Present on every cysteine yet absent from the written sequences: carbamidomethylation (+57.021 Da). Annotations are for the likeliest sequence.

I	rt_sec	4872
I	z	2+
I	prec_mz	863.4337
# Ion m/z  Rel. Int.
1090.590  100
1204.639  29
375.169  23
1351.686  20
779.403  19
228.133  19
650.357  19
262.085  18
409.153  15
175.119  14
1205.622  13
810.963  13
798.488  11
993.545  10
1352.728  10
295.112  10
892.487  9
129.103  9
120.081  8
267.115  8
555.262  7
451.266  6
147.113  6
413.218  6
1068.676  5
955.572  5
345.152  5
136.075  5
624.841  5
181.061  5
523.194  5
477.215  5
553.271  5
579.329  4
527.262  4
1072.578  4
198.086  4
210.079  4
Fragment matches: 175.119 = y1 | 451.266 = y3 | 579.329 = y4 | 650.357 = y5 | 779.403 = y6 | 892.487 = y7 | 993.545 = y8 | 1090.590 = y9 | 1204.639 = y10 | 1351.686 = y11 | 228.133 = b2 | 375.169 = b3 | 1072.578 = y9-H2O | 262.085 = internal NM(+15.99) | 267.115 = internal M(+15.99)F-CO | 295.112 = internal M(+15.99)F | 409.153 = internal NM(+15.99)F | 523.194 = internal NM(+15.99)FN | 120.081 = Imm-F | 136.075 = Imm-Y
Sequence: INM(+15.99)FNPTLEAQYIR
Reliability: 99%
Modifications: oxidation on M3
Formula: C77H120N20O23S
Intensity explained: 74%
Bond coverage: 11 of 13
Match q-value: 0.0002
Measured neutral mass: 1724.853 Da
Residues the ladder does not order: I1-N2, Y12-I13

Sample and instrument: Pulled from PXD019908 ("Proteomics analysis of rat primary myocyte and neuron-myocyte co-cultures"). Source species: Rattus norvegicus. Experimental condition: material: neonatal cardiomyocyte and sympathetic neuron co-culture cells; treatment: co-culture with sympathetic stellate neurons. The digestion used trypsin. Acquired on Q Exactive.